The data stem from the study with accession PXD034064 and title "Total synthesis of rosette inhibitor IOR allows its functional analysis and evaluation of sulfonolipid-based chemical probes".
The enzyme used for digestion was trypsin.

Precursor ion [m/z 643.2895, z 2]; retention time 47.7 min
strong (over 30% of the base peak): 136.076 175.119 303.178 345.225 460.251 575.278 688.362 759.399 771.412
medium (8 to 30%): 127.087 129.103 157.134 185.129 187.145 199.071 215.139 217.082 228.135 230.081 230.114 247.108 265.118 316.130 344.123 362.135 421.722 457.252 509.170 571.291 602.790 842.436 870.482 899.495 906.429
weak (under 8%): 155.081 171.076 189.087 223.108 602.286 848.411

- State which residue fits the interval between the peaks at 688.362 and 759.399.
  Gap: 71.037 | Match: alanine (A) | Residue mass: 71.037

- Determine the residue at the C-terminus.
  That is arginine (R).

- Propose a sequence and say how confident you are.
  ESYM[Oxidation]ALDDAVR 0.99

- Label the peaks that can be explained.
  136.076 (Imm-Y) | 157.134 (internal-AL-CO) | 175.119 (y_1) | 185.129 (internal-AL) | 189.087 (a_2) | 199.071 (b_2-H2O) | 217.082 (b_2) | 345.225 (y_3) | 362.135 (b_3-H2O) | 460.251 (y_4) | 509.170 (b_4-H2O) | 575.278 (y_5) | 688.362 (y_6) | 759.399 (y_7) | 842.436 (y_8-CH4SO) | 906.429 (y_8)

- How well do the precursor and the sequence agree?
  Referenced to the computed m/z of 643.2901, the error is -0.9 ppm.